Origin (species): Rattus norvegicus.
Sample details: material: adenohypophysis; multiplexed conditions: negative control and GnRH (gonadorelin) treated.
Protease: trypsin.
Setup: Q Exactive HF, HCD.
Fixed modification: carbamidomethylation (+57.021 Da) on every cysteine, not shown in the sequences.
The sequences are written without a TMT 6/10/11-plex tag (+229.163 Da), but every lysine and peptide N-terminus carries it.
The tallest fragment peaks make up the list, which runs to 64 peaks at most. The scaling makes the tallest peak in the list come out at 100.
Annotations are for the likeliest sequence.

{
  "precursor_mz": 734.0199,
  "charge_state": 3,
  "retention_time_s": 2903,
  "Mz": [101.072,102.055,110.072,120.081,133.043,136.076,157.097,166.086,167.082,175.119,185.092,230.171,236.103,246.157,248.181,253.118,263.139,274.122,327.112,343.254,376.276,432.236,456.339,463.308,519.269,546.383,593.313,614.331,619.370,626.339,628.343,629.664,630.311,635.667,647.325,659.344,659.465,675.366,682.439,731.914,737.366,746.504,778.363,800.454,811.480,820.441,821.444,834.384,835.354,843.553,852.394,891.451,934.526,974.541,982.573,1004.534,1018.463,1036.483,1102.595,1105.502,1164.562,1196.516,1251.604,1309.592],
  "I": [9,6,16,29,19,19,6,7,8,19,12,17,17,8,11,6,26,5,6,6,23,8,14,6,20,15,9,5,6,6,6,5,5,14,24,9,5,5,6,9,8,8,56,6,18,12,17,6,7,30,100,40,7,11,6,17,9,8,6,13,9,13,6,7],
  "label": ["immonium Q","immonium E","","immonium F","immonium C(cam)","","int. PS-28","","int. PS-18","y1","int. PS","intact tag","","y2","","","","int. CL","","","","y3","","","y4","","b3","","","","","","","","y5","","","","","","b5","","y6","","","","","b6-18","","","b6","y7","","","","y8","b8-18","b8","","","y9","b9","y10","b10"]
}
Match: FSESGDPSCLIMQSWAR
Certainty: 99%
Error: +4.0 ppm
Explained intensity: 55%
Protein match: Spliceosome associated factor 3, U4/U6 recycling protein (Sart3, D3ZAS8)
Location: 481-497
Species: Rattus norvegicus
Neutral mass: 2199.038 Da